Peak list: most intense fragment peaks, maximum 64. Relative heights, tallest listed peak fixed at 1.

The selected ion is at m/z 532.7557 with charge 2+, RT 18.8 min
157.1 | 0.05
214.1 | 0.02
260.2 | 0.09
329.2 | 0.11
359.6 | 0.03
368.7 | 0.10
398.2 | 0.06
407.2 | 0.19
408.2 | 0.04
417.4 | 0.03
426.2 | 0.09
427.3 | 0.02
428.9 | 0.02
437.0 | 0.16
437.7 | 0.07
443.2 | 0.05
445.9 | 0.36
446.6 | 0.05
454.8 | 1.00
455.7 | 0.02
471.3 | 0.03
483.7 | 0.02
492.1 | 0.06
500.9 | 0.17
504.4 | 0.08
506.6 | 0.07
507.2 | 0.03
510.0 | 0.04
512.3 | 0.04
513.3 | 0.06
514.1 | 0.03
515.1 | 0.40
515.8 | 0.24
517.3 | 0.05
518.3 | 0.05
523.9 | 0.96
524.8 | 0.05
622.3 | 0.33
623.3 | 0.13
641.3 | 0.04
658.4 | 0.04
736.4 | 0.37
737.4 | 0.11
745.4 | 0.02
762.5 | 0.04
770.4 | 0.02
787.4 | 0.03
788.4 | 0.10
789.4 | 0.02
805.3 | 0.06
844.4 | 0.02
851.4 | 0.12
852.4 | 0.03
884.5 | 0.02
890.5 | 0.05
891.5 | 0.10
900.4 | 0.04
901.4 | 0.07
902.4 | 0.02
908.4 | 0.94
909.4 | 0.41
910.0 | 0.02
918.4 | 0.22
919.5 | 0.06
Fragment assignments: y(2) (260.2) | y(3) (407.2) | y(5) (622.3) | y(6) (736.4) | y(6)++ (368.7) | y(7) (851.4) | y(8) (908.4) | y(8)++ (454.8) | y(9)++ (504.4) | b(2) (157.1) | b(3) (214.1) | b(4) (329.2) | b(5) (443.2) | b(7) (658.4) | b(8) (805.3) | b(9) (918.4) | y(4)-H2O (517.3) | y(8)-NH3 (891.5) | y(8)-H2O++ (445.9) | b(6)-NH3 (513.3) | b(7)-NH3 (641.3) | b(8)-H2O (787.4) | b(8)-NH3 (788.4) | b(9)-H2O (900.4) | b(9)-NH3 (901.4) | y(7)++ or b(5)-NH3 (426.2) | parent-H2O++ (523.9) | y(3) M+1 (408.2) | y(5) M+1 (623.3) | y(6) M+1 (737.4) | b(8)-NH3 M+1 (789.4) | y(7) M+1 (852.4) | b(9)-NH3 M+1 (902.4) | y(8) M+1 (909.4) | b(9) M+1 (919.5)
Hits:
* GVGDNSQM(+15.99)IK (prob. 99%)
Mods: oxidation on M8 | Chemical formula: C42H73N13O17S | Calculated mass: 1063.4968 Da | Error: +0.0 ppm | Matched intensity: 78% | Backbone bonds with an ion: 8 of 9 | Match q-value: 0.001 | Residues the ladder does not order: S6-Q7

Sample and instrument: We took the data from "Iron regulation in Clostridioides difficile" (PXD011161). In terms of species, the sample is from Clostridioides difficile 050-P50-2011. The sample: material: cells (cytoplasmic proteome); genotype: wild type; treatment: low iron; dose: 0.2 µM iron; time: exponential growth phase; medium: Clostridium difficile minimal medium (CDMM). Proteins were digested with trypsin. Spectra from LTQ Orbitrap Elite, fragmentation method CID. Low-resolution MS/MS; allow 0.5 m/z on fragment masses.